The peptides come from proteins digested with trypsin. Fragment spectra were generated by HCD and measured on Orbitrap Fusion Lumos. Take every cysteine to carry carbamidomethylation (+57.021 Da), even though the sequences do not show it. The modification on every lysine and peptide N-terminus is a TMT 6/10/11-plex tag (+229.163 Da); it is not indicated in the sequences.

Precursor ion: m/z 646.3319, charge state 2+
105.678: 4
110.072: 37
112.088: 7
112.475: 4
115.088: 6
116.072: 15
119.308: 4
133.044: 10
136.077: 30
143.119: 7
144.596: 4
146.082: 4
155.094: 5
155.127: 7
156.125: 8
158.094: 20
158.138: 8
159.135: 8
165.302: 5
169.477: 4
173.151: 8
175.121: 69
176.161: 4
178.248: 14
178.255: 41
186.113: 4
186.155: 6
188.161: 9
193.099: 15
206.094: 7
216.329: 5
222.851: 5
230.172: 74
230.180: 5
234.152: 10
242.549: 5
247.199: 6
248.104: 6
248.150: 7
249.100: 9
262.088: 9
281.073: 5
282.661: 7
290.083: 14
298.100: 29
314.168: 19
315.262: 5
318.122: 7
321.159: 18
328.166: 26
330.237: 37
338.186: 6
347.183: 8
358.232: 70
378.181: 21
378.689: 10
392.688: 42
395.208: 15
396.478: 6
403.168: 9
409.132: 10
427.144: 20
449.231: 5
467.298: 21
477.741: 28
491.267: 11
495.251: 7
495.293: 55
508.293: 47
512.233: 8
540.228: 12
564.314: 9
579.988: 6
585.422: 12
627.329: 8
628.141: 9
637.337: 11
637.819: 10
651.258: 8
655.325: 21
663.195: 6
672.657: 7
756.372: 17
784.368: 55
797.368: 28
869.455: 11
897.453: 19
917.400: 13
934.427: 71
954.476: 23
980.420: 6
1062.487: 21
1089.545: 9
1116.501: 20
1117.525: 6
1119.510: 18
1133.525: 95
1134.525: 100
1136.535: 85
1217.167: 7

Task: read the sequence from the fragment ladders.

The precursor's neutral mass is 1290.649 Da, given m/z 646.3319 and charge 2+.

The y series is read from the C-terminus and starts from water plus a proton (19.018):
y1 175.121: +156.103 = R
y2 338.186: +163.065 = Y
y3 395.208: +57.022 = G
y4 508.293: +113.085 = L/I
y5 637.337: +129.044 = E
y6 797.368: +160.031 = C(+57.02)
y7 934.427: +137.059 = H
Gap between the last y ion and the whole peptide (MH+): 357.23 = Q with the terminal +229.16

b series (read from the N-terminus; start 1.007, a proton):
b1 358.232: +357.225 = Q with the terminal +229.16
b2 495.293: +137.061 = H
b3 655.325: +160.032 = C(+57.02)
b4 784.368: +129.043 = E
b5 897.453: +113.085 = L/I
b6 954.476: +57.023 = G
Beyond the last b ion, up to the whole peptide (MH+, less water): 319.17 = a gap that could be R + Y

For the matched peptide, QHCEIGYR, the calculated mass is 1290.634 Da. The steps do not tell L from I, so the letters chosen there are not shown by the ladders.

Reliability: 99%
Fragment assignments: 110.072 [Imm-H], 112.088 [Imm-R-NH3], 133.044 [Imm-C(cam)], 136.077 [Imm-Y], 158.094 [y1-NH3], 175.121 [y1], 230.172 [whole tag], 262.088 [int CE-CO], 290.083 [int CE], 298.100 [int HC], 321.159 [y2-NH3], 330.237 [a1], 338.186 [y2], 358.232 [b1], 378.181 [y3-NH3], 392.688 [b4(2+)], 395.208 [y3], 403.168 [int CEI], 409.132 [int HCE-H2O], 427.144 [int HCE], 449.231 [b5(2+)], 467.298 [a2], 477.741 [b6(2+)], 491.267 [y4-NH3], 495.293 [b2], 508.293 [y4], 540.228 [int HCEI], 627.329 [a3], 637.337 [y5], 637.819 [prec-NH3(2+)], 655.325 [b3], 756.372 [a4], 784.368 [b4], 797.368 [y6], 869.455 [a5], 897.453 [b5], 917.400 [y7-NH3], 934.427 [y7], 954.476 [b6]